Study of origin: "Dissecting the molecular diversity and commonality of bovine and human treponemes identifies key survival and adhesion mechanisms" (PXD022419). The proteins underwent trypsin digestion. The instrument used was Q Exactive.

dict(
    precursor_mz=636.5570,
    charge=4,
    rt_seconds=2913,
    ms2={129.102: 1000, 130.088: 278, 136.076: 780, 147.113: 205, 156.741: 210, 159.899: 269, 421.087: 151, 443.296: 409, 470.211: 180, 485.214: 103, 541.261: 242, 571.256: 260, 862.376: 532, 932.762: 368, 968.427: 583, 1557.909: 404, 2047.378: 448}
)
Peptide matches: {"KIDEDTHELLGTETVGAYTC[Carbamidomethyl]YK": "90%"}
Matched intensity: 63%
Backbone bonds with an ion: 6 of 21
Source protein: Uncharacterized protein TP-0789 domain-containing protein (HMPREF9195_01203, A0AA87NMH0)
Order not shown by the fragments: K1-E8, L10-V15, G16-Y18, C20-Y21
Peak labels: [(147.113, "y1"), (470.211, "y3"), (571.256, "y4"), (862.376, "y7"), (968.427, "b8"), (541.261, "b9 2+"), (129.102, "y1-H2O"), (130.088, "y1-NH3"), (136.076, "Y immonium")]